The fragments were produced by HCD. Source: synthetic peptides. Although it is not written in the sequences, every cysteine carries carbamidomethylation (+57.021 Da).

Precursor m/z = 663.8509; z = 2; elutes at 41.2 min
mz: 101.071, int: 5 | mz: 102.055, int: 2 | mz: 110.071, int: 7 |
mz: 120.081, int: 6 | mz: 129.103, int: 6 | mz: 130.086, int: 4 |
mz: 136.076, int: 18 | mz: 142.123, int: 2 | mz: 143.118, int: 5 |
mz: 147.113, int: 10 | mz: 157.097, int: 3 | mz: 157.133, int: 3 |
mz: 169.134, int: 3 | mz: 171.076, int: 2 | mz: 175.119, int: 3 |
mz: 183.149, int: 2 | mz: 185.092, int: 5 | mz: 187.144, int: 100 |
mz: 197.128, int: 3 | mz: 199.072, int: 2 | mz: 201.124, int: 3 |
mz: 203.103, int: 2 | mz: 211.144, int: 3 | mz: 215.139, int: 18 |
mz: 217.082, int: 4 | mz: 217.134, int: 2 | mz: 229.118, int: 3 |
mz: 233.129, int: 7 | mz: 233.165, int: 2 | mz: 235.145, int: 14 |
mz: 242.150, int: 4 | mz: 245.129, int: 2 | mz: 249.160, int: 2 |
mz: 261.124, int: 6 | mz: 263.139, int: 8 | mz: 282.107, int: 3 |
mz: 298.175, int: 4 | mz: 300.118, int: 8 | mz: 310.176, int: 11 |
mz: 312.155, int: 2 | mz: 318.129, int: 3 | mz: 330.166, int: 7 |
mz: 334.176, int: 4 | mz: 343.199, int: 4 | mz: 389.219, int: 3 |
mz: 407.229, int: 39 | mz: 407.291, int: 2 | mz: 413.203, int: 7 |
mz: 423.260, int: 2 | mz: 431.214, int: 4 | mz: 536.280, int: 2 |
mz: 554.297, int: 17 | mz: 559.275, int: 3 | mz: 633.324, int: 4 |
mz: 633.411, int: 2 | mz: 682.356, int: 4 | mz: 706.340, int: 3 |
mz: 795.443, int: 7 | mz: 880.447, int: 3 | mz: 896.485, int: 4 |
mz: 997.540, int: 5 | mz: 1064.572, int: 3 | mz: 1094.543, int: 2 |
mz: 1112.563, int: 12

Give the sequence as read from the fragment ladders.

In neutral form, the 2+ precursor at m/z 663.8509 has a mass of 1325.687 Da.

With water plus a proton (19.018) as the starting point, the y ladder from the C-terminus reads:
y1 147.113: +128.095 = K
y2 310.176: +163.063 = Y
y3 407.229: +97.053 = P
y4 554.297: +147.068 = F
y5 682.356: +128.059 = Q
y6 795.443: +113.087 = L/I
y7 896.485: +101.042 = T
y8 997.540: +101.055 = T
y9 1112.563: +115.023 = D
Beyond the last y ion, up to the whole peptide (MH+): 214.13 = a gap that could be L/I + T

Start at 1.007 (a proton) and follow the b series from the N-terminus:
b2 215.139: +214.132 = a gap that could be L/I + T
b3 330.166: +115.027 = D
b4 431.214: +101.048 = T

That gives [gap 214.132]DTTLQFPYK; these steps do not settle the rest. L stands for leucine or isoleucine, which have the same mass.

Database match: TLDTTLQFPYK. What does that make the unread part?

TL accounts for the 214.132 gap (calc. 214.132).
Calculated mass 1325.687 Da; observed 1325.687 Da.

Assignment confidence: 99%
Assigned peaks: imm Q = 101.071, imm F = 120.081, y(1)-H2O = 129.103, y(1)-NH3 = 130.086, imm Y = 136.076, y(1) = 147.113, int. TT-H2O = 185.092, a(2) = 187.144, b(2)-H2O = 197.128, int. DT-H2O = 199.072, int. LD-CO = 201.124, int. TT = 203.103, b(2) = 215.139, int. DT = 217.082, int. FP-CO = 217.134, int. LD = 229.118, int. PY-CO = 233.129, int. LQ = 242.150, int. FP = 245.129, int. PY = 261.124, int. DTT-H2O = 300.118, y(2) = 310.176, b(3)-H2O = 312.155, int. DTT = 318.129, b(3) = 330.166, int. TLQ = 343.199, y(3)-H2O = 389.219, y(3) = 407.229, b(4)-H2O = 413.203, b(4) = 431.214, y(4) = 554.297, y(5) = 682.356, y(6) = 795.443, y(7) = 896.485, y(8) = 997.540, y(9)-H2O = 1094.543, y(9) = 1112.563